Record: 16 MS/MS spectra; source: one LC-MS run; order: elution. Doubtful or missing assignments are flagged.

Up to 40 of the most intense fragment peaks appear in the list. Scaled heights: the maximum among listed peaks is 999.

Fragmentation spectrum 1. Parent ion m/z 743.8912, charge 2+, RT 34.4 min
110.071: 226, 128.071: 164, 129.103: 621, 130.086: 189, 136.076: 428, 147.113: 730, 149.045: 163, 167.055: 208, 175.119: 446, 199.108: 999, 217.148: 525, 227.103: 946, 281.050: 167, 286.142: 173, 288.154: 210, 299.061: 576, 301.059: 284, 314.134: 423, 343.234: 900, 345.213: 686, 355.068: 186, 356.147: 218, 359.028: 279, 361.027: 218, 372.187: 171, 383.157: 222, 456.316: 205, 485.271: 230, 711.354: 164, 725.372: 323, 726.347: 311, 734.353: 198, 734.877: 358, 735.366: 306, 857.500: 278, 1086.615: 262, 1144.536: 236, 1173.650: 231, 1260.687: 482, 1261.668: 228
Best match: [+26.0157]-EASSTQDTGKLPVK
Probability: 85%
Alternatives: something unlisted (prob. 15%)
PTMs: an acetaldehyde adduct on the N-terminus; Calculated mass: 1485.7675 Da; Protein's organism: Mus musculus; Stretches of unproven order: E1-A2, T5-Q6, D7-K10, P12-V13
Labelled peaks:
128.07  a1
129.10  y1-H2O
130.09  y1-NH3
147.11  y1
199.11  a2
227.10  b2
286.14  a3
314.13  b3
343.23  y3
383.16  b4-H2O
456.32  y4
734.88  p-H2O++
857.50  y8
1086.62  y10
1144.54  b11
1173.65  y11
1260.69  y12

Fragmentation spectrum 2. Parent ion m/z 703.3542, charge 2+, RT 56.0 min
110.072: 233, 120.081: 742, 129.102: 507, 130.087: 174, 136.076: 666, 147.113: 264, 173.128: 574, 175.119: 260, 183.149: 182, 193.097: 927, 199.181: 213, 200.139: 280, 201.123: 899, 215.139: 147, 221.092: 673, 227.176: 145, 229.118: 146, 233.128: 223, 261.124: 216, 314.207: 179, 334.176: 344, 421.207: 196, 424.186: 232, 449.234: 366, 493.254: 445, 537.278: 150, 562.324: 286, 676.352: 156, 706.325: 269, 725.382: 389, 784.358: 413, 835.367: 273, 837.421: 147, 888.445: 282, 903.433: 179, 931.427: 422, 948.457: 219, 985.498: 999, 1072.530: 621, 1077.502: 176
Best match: no confident match

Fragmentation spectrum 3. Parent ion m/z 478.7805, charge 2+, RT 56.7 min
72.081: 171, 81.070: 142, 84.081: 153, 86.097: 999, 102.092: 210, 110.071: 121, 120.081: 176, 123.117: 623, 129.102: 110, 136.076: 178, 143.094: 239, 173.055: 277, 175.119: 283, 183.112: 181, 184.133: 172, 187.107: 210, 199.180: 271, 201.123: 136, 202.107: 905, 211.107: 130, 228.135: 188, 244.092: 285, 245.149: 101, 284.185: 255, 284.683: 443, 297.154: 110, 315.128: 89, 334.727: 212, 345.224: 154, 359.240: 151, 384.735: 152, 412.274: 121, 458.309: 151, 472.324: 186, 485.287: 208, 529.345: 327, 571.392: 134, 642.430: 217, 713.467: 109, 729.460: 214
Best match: DGAAAVLLAR
Probability: 99%
PTMs: none; Calculated mass: 955.5451 Da; Stretches of unproven order: D1-G2, L8-A9
Labelled peaks:
72.08  Imm-V
86.10  Imm-L/I
173.06  b2
175.12  y1
244.09  b3
315.13  b4
359.24  y3
472.32  y4
571.39  y5
642.43  y6
713.47  y7

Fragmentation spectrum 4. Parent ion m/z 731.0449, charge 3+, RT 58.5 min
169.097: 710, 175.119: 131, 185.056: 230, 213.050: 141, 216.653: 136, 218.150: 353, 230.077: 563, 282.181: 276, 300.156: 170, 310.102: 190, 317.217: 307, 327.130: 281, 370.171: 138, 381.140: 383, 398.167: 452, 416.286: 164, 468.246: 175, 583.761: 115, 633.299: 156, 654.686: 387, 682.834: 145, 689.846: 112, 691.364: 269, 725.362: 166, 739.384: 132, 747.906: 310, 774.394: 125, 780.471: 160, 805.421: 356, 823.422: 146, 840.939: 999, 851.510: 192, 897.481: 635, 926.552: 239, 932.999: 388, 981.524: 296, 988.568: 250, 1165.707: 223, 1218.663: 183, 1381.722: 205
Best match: DNPAIADIYTEHAHQVVVAK
Probability: 99%
PTMs: none; Calculated mass: 2190.1069 Da; Protein's organism: Mus musculus; Stretches of unproven order: D1-N2, T10-E11, H14-V16, A19-K20
Labelled peaks:
169.10  internal-PA
213.05  b2-NH3
218.15  y2
230.08  b2
282.18  internal-PAI
300.16  internal-IAD
310.10  b3-NH3
317.22  y3
327.13  b3
370.17  a4
381.14  b4-NH3
398.17  b4
416.29  y4
468.25  internal-PAIAD
654.69  y18+++
691.36  y12++
725.36  p-NH3+++
747.91  y13++
780.47  y7
805.42  y14++
840.94  y15++
851.51  y8
897.48  y16++
933.00  y17++
981.52  y18++
988.57  y9
1218.66  y11
1381.72  y12

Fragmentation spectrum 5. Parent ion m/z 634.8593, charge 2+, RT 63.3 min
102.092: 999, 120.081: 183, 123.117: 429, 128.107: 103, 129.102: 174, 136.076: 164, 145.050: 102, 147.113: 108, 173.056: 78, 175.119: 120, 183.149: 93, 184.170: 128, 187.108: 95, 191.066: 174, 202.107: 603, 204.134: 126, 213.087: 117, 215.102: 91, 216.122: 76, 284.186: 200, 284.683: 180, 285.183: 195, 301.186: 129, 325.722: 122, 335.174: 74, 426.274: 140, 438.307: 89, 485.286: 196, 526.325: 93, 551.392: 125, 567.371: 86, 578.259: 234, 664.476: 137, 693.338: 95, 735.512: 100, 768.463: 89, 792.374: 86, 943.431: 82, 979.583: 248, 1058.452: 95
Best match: KPLVIIAEDVDG
Probability: 90%
PTMs: none; Calculated mass: 1267.7024 Da; Protein's organism: Mus musculus; Stretches of unproven order: K1-V4, E8-D9, D11-G12
Labelled peaks:
173.06  y2-H2O
191.07  y2
438.31  b4
551.39  b5
664.48  b6
735.51  b7
979.58  b9

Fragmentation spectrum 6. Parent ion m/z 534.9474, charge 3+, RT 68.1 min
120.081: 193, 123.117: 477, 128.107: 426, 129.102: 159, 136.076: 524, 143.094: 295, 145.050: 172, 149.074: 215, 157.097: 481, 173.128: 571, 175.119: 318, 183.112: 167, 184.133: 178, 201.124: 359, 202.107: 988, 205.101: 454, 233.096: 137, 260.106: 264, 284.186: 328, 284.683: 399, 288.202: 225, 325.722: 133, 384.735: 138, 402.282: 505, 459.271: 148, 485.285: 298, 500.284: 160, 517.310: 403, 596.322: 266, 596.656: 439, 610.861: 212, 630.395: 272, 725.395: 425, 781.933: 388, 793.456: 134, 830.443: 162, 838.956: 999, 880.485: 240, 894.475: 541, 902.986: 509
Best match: [+26.0157]-RLYPPSAEYPDLR
Probability: 35%
Alternatives: something unlisted (prob. 65%)
Labelled peaks:
136.08  Imm-Y
175.12  y1
288.20  y2
459.27  b3
500.28  y4

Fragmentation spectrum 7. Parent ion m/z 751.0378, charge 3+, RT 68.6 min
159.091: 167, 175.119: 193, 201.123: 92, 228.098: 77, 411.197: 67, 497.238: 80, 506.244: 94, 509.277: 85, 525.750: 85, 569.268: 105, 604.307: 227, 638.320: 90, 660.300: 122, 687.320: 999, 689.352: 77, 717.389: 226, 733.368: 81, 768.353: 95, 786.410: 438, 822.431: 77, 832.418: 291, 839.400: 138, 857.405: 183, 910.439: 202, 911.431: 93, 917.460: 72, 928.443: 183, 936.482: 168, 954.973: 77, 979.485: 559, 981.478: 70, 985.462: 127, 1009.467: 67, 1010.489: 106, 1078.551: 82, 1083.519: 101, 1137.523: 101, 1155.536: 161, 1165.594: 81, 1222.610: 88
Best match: [+42.0106]-RGTGGVDTAATGSVFDISNLDR
Probability: 80%
Alternatives: something unlisted (prob. 20%)
Labelled peaks:
175.12  y1
201.12  internal-IS
506.24  b11-H2O++
604.31  y5
717.39  y6
733.37  y14++
768.35  b8-H2O
832.42  y7
839.40  b9-H2O
857.41  b9
910.44  b10-H2O
911.43  b10-NH3
928.44  b10
979.49  y8
981.48  b20++
1078.55  y9
1155.54  b13-H2O
1165.59  y10
1222.61  y11

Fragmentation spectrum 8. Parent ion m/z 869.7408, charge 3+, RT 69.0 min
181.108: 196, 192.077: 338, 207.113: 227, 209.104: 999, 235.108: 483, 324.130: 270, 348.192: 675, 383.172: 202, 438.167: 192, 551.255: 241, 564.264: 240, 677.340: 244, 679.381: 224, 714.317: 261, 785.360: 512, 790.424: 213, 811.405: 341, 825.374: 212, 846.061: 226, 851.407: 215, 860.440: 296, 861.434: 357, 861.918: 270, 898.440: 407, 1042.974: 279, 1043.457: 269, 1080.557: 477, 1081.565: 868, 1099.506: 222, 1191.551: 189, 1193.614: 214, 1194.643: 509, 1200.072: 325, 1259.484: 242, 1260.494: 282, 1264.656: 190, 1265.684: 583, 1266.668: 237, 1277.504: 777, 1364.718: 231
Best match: AHDGGIYAISWSPDSTHLLSASGDK plus a sodium ion in place of a proton (+21.982 Da), site not determined
Probability: 40%
Alternatives: something unlisted (prob. 60%)
Labelled peaks:
181.11  a2
209.10  b2
324.13  b3
348.19  internal-IYA
438.17  b5
551.26  b6
564.26  y6
677.34  y7
714.32  b7
785.36  b8
790.42  y8
846.06  y24+++
898.44  b9
1191.55  y23-NH3++
1200.07  y23++

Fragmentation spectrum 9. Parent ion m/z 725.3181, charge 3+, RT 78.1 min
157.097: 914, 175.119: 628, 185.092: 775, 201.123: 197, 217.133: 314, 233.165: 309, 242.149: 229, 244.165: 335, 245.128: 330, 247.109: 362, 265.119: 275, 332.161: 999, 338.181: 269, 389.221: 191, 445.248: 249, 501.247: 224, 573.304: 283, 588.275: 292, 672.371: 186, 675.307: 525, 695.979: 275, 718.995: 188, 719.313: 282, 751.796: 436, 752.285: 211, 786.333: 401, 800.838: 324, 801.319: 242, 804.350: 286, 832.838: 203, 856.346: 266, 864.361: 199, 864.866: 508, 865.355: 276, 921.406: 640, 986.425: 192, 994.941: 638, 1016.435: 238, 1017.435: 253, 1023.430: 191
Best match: SPFLQVFNNSPDESSYYR, carrying an aluminium ion in place of three protons (+23.958 Da) at an undetermined site
Probability: 90%
Labelled peaks:
157.10  a2
175.12  y1
185.09  b2
217.13  internal-PF-CO
242.15  internal-LQ
245.13  internal-PF
332.16  b3
338.18  y2
389.22  internal-FLQ
445.25  b4
501.25  y3
573.30  b5
588.28  y4
672.37  b6
675.31  y5
719.31  p-H2O+++
751.80  y12++
786.33  y6-H2O
801.32  y13++
804.35  y6
856.35  y14-H2O++
865.36  y14++
986.43  y16-H2O++

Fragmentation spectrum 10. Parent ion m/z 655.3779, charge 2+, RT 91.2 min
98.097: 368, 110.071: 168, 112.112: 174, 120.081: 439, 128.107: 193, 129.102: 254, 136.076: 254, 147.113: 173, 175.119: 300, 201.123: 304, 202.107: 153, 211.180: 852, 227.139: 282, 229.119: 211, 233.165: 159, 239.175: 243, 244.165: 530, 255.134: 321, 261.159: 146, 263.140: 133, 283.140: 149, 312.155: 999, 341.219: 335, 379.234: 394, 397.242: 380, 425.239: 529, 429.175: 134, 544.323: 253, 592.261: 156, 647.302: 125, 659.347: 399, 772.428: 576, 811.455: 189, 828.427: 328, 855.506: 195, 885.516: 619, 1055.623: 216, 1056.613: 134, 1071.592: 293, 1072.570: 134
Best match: [+26.0157]-IDGLLIDQIQR
Probability: 85%
Alternatives: something unlisted (prob. 15%)
PTMs: an acetaldehyde adduct on the N-terminus; Calculated mass: 1308.7402 Da; Protein's organism: Mus musculus; Stretches of unproven order: I1-D2, Q8-Q10
Labelled peaks:
112.11  a1
175.12  y1
227.14  a2
255.13  b2
312.16  b3
397.24  a4
425.24  b4
544.32  y4
659.35  y5
772.43  y6
885.52  y7
1055.62  y9

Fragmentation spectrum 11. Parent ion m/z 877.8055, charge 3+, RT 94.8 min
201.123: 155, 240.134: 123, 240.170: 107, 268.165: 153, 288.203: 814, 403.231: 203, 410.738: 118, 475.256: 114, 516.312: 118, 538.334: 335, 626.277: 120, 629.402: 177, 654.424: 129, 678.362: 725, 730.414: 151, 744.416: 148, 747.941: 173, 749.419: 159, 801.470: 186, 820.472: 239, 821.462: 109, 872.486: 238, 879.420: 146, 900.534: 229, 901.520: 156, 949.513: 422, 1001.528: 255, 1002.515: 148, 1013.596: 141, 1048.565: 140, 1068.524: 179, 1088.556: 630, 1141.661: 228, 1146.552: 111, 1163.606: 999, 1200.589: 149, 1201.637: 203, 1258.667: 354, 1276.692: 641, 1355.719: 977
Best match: [+26.0157]-KGVNLPNAEVDLPGLSEQDLLDLR
Probability: 65%
Alternatives: something unlisted (prob. 35%)
Labelled peaks:
201.12  internal-LS
268.17  internal-LPG
288.20  y2
403.23  y3
410.74  b8++
475.26  b9++
516.31  y4
538.33  b5
626.28  internal-PNAEVD
629.40  y5
678.36  y12++
744.42  y6
749.42  b7
820.47  b8
872.49  y7
949.51  b9
1001.53  y8
1048.57  b10
1088.56  y9
1163.61  b11
1201.64  y10
1258.67  y11
1276.69  b12
1355.72  y12

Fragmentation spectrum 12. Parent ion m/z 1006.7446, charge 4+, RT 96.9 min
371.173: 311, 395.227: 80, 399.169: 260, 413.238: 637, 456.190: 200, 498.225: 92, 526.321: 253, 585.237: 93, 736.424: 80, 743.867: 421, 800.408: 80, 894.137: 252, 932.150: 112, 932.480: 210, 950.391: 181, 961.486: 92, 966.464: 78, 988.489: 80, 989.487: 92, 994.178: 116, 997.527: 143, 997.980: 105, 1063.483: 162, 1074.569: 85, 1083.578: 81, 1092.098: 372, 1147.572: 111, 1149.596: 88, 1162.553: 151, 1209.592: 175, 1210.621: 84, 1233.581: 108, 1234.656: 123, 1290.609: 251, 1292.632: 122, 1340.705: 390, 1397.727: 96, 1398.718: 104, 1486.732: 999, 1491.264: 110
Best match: C[+39.9949]VGVGESDGSIWNPDGIDPKELEDFKLQHGSILGFPK
Probability: 35%
Alternatives: something unlisted (prob. 65%)
Labelled peaks:
371.17  a4
399.17  b4
456.19  b5
585.24  b6
736.42  y13++
894.14  y24+++
932.15  y25+++
932.48  y25+++ isotope
994.18  y26+++
1092.10  y19++
1149.60  y20++
1234.66  y22++
1340.71  y24++
1397.73  y25++

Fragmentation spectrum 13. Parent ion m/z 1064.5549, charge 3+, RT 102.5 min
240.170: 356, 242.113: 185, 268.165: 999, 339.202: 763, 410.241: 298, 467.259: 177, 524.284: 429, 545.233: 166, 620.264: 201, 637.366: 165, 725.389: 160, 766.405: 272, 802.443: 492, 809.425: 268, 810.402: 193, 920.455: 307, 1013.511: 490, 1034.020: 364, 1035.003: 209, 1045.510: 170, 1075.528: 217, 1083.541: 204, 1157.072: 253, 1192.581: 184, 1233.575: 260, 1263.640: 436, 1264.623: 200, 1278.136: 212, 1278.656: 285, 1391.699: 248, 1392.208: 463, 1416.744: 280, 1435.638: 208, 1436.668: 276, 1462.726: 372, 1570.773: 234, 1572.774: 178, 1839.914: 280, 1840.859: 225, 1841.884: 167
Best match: [+26.0157]-IQAAGGIELFVGGIGPDGHIAFNEPGSSLVSR
Probability: 90%
PTMs: an acetaldehyde adduct on the N-terminus; Calculated mass: 3190.6411 Da; Protein's organism: Mus musculus; Stretches of unproven order: I1-Q2, G12-I14, G15-D17, G18-I20, N23-E24, P25-R32
Labelled peaks:
240.17  a2
242.11  internal-PGS
268.17  b2
339.20  b3
410.24  b4
467.26  b5
524.28  b6
637.37  b7
766.41  b8
802.44  y8
920.46  y18++
1034.02  y21++
1045.51  y10
1083.54  y22++
1157.07  y23++
1192.58  y11
1263.64  y12
1278.14  y25++
1391.70  y28++
1392.21  y28++ isotope
1462.73  y30++
1570.77  y15
1839.91  y18

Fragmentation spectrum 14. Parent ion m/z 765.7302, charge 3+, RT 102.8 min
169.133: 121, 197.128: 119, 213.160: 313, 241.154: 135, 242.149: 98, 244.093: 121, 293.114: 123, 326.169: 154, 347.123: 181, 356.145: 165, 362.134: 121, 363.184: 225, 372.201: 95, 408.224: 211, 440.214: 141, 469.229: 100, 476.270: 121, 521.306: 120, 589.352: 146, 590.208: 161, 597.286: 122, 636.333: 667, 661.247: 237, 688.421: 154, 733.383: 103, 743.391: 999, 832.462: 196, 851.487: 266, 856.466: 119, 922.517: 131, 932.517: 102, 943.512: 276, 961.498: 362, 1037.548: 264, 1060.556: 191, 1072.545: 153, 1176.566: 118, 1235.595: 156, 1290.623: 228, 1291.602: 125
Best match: [+26.0157]-LGPGGLDPVEVYESLPEELQK
Probability: 90%
PTMs: an acetaldehyde adduct on the N-terminus; Calculated mass: 2294.1682 Da; Protein's organism: Mus musculus; Stretches of unproven order: L1-G2, P3-G5, P16-K21
Labelled peaks:
169.13  a2
197.13  b2
242.15  internal-LQ
293.11  internal-YE
326.17  internal-LDP
356.15  internal-PEE
372.20  y6++
408.22  b5
440.21  internal-PGGLD
469.23  internal-LPEE
521.31  b6
597.29  internal-PEELQ
636.33  b7
733.38  b8
743.39  y6
832.46  b9
856.47  y7
943.51  y8
961.50  b10
1060.56  b11
1072.55  y9
1235.60  y10

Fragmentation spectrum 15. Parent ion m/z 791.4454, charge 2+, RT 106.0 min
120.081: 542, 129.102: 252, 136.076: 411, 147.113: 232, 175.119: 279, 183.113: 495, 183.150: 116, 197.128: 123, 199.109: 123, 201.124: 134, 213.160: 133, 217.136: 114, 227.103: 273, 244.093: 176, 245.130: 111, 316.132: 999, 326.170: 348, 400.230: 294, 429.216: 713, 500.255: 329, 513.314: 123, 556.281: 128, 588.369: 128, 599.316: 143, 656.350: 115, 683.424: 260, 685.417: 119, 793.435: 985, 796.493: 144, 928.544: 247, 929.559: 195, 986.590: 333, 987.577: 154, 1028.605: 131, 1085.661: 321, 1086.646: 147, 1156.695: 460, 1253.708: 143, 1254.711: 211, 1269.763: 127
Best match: [+26.0157]-VGFPEVMLGILPGAR
Probability: 85%
Alternatives: something unlisted (prob. 15%)
PTMs: an acetaldehyde adduct on the N-terminus; Calculated mass: 1580.8749 Da; Protein's organism: Mus musculus; Stretches of unproven order: V1-G2, F3-E5, V6-L8, G9-I10, P12-A14
Labelled peaks:
120.08  Imm-F
175.12  y1
183.11  b2
326.17  internal-PEV
400.23  y4
513.31  y5
556.28  b5
683.42  y7

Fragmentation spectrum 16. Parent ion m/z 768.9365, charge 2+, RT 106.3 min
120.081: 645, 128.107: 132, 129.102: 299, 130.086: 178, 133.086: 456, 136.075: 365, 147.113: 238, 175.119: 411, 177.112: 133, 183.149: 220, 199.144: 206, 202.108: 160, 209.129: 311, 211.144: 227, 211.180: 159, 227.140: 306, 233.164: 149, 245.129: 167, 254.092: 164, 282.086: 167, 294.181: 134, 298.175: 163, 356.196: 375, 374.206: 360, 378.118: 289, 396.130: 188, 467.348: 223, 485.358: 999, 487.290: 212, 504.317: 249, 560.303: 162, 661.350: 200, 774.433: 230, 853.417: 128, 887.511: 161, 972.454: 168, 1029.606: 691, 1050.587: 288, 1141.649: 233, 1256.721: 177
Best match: [+26.0157]-LSFLYLITGNLEK
Probability: 85%
Alternatives: something unlisted (prob. 15%)
PTMs: an acetaldehyde adduct on the N-terminus; Calculated mass: 1535.8599 Da; Protein's organism: Mus musculus; Stretches of unproven order: L1-S2, G9-E12
Labelled peaks:
120.08  Imm-F
129.10  y1-H2O
130.09  y1-NH3
136.08  Imm-Y
147.11  y1
199.14  a2
209.13  b2-H2O
227.14  b2
356.20  b3-H2O
374.21  b3
487.29  b4
560.30  y5
661.35  y6
774.43  y7
887.51  y8
1050.59  y9

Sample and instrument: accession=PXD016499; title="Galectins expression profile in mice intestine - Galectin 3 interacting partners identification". Sample organism: Mus musculus. The study asks whether glycolipid- and galectin-driven (GL-Lect) endocytosis operates in mouse intestinal enterocytes. Galectins in jejunum enterocyte lysates were enriched with lactose beads and identified by MS. His-tagged galectin-3 bound to jejunum (versus PBS alone) was pulled down with Ni-NTA to identify its binding partners. Sample conditions: strain: C57BL/6; material: jejunum enterocytes. The protease here was trypsin. Ions fragmented via HCD.